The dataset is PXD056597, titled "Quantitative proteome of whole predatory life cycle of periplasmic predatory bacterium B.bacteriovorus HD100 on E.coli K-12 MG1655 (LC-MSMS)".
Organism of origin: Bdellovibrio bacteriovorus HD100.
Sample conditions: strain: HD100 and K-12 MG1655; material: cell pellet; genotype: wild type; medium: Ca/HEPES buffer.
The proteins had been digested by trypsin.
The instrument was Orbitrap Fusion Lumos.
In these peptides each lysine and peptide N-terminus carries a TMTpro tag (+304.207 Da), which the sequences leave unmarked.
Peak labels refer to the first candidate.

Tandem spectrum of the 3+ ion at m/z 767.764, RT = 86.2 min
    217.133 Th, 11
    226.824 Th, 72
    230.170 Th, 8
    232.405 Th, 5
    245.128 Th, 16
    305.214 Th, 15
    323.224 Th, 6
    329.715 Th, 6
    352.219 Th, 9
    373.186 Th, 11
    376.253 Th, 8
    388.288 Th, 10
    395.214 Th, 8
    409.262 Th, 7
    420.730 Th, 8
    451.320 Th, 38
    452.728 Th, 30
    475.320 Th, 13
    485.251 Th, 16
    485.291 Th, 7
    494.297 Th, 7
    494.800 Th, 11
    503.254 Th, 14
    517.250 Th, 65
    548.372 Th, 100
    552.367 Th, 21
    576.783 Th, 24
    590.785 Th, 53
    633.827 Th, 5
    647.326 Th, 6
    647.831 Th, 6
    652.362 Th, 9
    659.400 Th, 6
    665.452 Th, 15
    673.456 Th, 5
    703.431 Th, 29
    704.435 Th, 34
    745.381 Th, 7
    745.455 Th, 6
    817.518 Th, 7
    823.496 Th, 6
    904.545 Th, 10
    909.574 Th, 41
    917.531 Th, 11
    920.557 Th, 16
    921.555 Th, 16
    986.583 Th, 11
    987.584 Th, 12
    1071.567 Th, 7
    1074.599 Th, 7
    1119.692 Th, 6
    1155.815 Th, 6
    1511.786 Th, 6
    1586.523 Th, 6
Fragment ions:
- 451.320: y(1) +K
- 552.367: y(2) +T
- 665.452: y(3) +L
- 909.574: y(5) +PF
- 652.362: b(3) +M(ox)VT
- 395.214: b(4)²⁺ +H
- 452.728: b(5)²⁺ +D
- 517.250: b(6)²⁺ +E
- 590.785: b(7)²⁺ +F
- 647.326: b(8)²⁺ +L
- 745.381: b(10)²⁺ +VP
- 305.214: cleaved tag
- 647.831: b(8)²⁺ isotope
Proposed sequence: M(ox)VTHDEFLVPFLTK
Conf.: very strong, 99%
Formula: C95[13C]14H171N19[15N]4O28S; Theoretical neutral mass: 2300.2736 Da; Intensity explained: 35%; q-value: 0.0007; From protein: Aminoglycoside phosphotransferase domain-containing protein (Bd0154, Q6MRD4); Order taken from the database: M1-T3